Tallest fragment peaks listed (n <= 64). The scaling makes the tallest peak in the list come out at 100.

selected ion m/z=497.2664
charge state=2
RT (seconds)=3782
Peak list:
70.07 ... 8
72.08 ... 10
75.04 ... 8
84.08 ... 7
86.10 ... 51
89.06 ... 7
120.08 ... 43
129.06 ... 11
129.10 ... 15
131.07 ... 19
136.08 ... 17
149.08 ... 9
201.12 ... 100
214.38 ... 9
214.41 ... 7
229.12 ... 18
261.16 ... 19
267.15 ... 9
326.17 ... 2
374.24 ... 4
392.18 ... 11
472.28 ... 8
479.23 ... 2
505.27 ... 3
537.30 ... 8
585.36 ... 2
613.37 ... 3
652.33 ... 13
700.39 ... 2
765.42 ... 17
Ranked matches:
* DIIDYINK (confidence 0.99)
Elemental formula: C45H72N10O15
Share of listed intensity explained: 64%
Backbone bonds with an ion: 5 of 7
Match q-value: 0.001
Protein match: Mitochondrial-processing peptidase subunit beta, putative (PF3D7_0933600, Q8I2I2)
Protein positions: 209-216
Neutral mass: 992.518 Da
Residues whose order the peaks leave open: D1-I2, N7-K8
Matched peaks:
261.16: y2+ +NK
374.24: y3+ +I
537.30: y4+ +Y
652.33: y5+ +D
765.42: y6+ +I
229.12: b2+ +DI
129.10: y1-H2O+
201.12: a2+
392.18: int IDY
505.27: int IIDY
84.08: K-NH3 immonium
86.10: L/I immonium
136.08: Y immonium

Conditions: The sample originates from Plasmodium falciparum 3D7. Experimental condition: strain: 3D7. Cleavage enzyme: trypsin. Spectra from Q Exactive HF-X, fragmentation method HCD.